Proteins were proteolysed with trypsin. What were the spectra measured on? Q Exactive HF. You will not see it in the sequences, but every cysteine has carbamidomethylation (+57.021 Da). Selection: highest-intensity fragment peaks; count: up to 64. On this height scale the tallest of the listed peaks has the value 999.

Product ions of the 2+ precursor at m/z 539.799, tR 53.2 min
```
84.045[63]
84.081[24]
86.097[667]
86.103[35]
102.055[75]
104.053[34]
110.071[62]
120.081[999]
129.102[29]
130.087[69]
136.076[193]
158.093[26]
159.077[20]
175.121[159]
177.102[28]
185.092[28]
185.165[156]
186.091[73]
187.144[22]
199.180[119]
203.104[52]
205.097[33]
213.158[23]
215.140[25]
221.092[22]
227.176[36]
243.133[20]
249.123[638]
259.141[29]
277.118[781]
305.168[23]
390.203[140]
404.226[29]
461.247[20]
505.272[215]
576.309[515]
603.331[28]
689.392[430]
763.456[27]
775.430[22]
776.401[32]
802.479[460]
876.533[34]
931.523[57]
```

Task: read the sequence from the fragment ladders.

In neutral form, the 2+ precursor at m/z 539.799 has a mass of 1077.583 Da.

y series from the C-terminal end, starting value H2O + H+ (19.018):
y1 175.121: +156.103 = R
y3 404.226: +229.105 = a gap that could be Q + T
y4 505.272: +101.046 = T
y5 576.309: +71.037 = A
y6 689.392: +113.083 = L/I
y7 802.479: +113.087 = L/I
y8 931.523: +129.044 = E
Spacing between the final y ion and MH+: 147.07 = F

b series, reading in from the N-terminus, initial value a proton (1.007):
b2 277.118: +276.111 = a gap that could be E + F
b3 390.203: +113.085 = L/I

Sequence with mass gaps: FELLAT[gap 229.105]R. Mass does not tell L from I, so L stands for either.

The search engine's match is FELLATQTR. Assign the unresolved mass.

229.105 = QT (calculated 229.106)
The whole peptide comes to 1077.582 Da, against 1077.583 measured.

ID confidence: almost certain
Explained peaks:
- E-H2O immonium, 84.045
- L/I immonium, 86.097
- E immonium, 102.055
- F immonium, 120.081
- y(1)-NH3, 158.093
- y(1), 175.121
- LL-CO internal, 199.180
- EL-CO internal, 215.140
- LL internal, 227.176
- EL internal, 243.133
- a(2), 249.123
- y(2)-NH3, 259.141
- b(2), 277.118
- b(3), 390.203
- y(3), 404.226
- y(4), 505.272
- y(5), 576.309
- y(6), 689.392
- y(7), 802.479
- y(8), 931.523